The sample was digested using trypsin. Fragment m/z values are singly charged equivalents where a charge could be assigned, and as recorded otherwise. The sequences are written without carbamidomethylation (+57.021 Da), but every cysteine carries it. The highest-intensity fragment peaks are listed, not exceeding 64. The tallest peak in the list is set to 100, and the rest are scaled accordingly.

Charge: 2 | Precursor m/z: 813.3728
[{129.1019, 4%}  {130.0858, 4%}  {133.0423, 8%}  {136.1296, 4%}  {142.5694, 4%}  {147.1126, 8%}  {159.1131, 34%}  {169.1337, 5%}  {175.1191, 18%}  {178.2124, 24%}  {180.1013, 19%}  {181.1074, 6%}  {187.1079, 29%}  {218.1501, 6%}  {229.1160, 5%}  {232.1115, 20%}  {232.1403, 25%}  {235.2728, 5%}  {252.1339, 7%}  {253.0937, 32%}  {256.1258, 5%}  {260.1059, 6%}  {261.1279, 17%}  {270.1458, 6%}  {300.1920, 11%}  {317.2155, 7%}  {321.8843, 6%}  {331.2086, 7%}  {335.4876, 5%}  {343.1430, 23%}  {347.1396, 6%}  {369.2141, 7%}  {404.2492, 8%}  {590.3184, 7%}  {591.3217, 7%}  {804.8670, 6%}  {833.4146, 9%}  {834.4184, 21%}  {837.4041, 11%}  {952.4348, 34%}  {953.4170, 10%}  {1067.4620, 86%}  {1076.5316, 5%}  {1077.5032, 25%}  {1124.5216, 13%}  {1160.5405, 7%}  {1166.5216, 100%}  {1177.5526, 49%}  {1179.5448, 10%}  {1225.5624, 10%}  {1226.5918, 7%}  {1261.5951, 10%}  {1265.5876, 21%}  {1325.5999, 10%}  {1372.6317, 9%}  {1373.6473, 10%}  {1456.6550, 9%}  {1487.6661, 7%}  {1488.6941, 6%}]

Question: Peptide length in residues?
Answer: It has 14 residues.

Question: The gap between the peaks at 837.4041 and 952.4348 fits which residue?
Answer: Gap of 115.0307 observed, consistent with residue mass 115.0269 for aspartate (D).

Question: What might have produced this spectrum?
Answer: LSCVVDDQCFAVGR (99%)

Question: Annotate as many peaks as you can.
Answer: {"y10": 1166.5216, "y9": 1067.4620, "y8": 952.4348, "y2": 232.1403, "b3-H2O": 343.1430, "y11": 1265.5876, "y1": 175.1191, "y7": 837.4041, "immonium C(cam)": 133.0423, "y3": 331.2086, "prec-NH3²⁺": 804.8670, "internal-SCV": 347.1396}

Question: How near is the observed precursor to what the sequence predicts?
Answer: m/z calculated: 813.3742. Resulting error: -1.7 ppm.

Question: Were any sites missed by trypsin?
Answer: None.

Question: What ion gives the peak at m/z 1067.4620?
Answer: That peak, m/z 1067.4620, is y9: the last 9 residues (DDQCFAVGR), charge 1+.